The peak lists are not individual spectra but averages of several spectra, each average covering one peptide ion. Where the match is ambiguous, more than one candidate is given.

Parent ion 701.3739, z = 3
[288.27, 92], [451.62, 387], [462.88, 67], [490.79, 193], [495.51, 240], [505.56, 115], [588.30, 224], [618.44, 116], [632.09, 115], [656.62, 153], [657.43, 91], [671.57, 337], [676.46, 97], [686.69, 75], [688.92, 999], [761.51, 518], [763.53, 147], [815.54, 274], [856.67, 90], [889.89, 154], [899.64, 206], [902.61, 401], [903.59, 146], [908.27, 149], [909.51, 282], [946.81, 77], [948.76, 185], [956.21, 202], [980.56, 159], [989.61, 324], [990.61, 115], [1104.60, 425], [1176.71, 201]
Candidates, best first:
- [iTRAQ8plex]-AEQYLADSGTPYTIIR: strong, 90%
Modifications: an iTRAQ 8-plex tag on the N-terminus
Chemical formula: C87[13C]7H148N23[15N]O30
Bonds covered: 3 of 15
Source protein: Uncharacterized protein At5g02240 (At5g02240, Q94EG6)
Residues: 158-173
Taxon: Arabidopsis thaliana
Order not fixed by the main ion series: A1-L5, D7-I14, I15-R16
Explained peaks:
mz,ion
288.27,y2
495.51,y9-H2O^2
588.30,y11-H2O^2
908.27,b14^2
909.51,b5
980.56,b6

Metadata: Taxon: Arabidopsis thaliana. Spectra were acquired by CID fragmentation. Fragment tolerance: 0.5 m/z.